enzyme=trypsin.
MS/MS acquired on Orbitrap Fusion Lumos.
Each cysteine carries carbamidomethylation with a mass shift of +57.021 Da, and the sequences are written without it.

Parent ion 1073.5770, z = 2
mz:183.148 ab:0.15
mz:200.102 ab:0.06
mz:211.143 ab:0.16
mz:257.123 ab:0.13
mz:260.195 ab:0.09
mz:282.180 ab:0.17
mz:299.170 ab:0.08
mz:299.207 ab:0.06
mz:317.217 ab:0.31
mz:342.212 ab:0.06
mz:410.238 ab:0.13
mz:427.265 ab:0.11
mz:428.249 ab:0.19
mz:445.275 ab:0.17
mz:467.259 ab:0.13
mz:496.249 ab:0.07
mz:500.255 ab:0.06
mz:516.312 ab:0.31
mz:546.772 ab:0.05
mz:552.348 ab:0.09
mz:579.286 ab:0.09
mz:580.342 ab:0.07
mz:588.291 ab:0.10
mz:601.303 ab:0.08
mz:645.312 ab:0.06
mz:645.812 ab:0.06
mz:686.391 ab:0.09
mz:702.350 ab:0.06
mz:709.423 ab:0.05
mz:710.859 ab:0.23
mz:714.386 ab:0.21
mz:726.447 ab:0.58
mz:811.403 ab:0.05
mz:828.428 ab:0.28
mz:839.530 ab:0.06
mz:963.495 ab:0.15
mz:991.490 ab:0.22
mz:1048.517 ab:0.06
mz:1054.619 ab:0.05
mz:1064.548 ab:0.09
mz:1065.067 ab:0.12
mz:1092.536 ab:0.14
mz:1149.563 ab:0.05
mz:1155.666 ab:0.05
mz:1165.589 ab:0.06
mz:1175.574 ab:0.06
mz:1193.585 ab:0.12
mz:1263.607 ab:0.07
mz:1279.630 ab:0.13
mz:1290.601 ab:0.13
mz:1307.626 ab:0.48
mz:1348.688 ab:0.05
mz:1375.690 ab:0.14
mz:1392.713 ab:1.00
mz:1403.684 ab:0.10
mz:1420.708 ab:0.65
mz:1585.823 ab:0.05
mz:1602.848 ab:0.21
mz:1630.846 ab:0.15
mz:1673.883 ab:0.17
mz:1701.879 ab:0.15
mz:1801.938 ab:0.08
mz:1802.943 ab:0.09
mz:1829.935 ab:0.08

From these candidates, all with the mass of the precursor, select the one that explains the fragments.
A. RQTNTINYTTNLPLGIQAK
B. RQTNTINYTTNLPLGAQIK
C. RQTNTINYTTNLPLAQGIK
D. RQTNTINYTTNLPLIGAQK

Which one? C, RQTNTINYTTNLPLAQGIK.

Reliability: 99%
Annotated peaks: {"y2": 260.195, "y3": 317.217, "y4": 445.275, "y5": 516.312, "y7": 726.447, "y8": 839.530, "y10": 1054.619, "y11": 1155.666, "b4": 500.255, "b5": 601.303, "b6": 714.386, "b7": 828.428, "b8": 991.490, "b9": 1092.536, "b9++": 546.772, "b10": 1193.585, "b11": 1307.626, "b12": 1420.708, "b12++": 710.859, "b14": 1630.846, "b15": 1701.879, "b16": 1829.935, "y3-H2O": 299.207, "y4-H2O": 427.265, "y4-NH3": 428.249, "y7-NH3": 709.423, "b7-NH3": 811.403, "b10-H2O": 1175.574, "b10-H2O++": 588.291, "b11-NH3": 1290.601, "b11-H2O++": 645.312, "b12-NH3": 1403.684, "b12-NH3++": 702.350, "a6": 686.391, "a8": 963.495, "a9": 1064.548, "a10": 1165.589, "a11": 1279.630, "a12": 1392.713, "a14": 1602.848, "a15": 1673.883, "a16": 1801.938, "p-NH3++": 1065.067, "internal-LP-CO": 183.148, "internal-AQ": 200.102, "internal-LP": 211.143, "internal-AQG": 257.123, "internal-PLA": 282.180, "internal-QGI": 299.170, "internal-PLAQ": 410.238, "internal-PLAQG": 467.259, "internal-PLAQGI": 580.342, "b11-H2O++ 13C": 645.812, "a16 13C": 1802.943}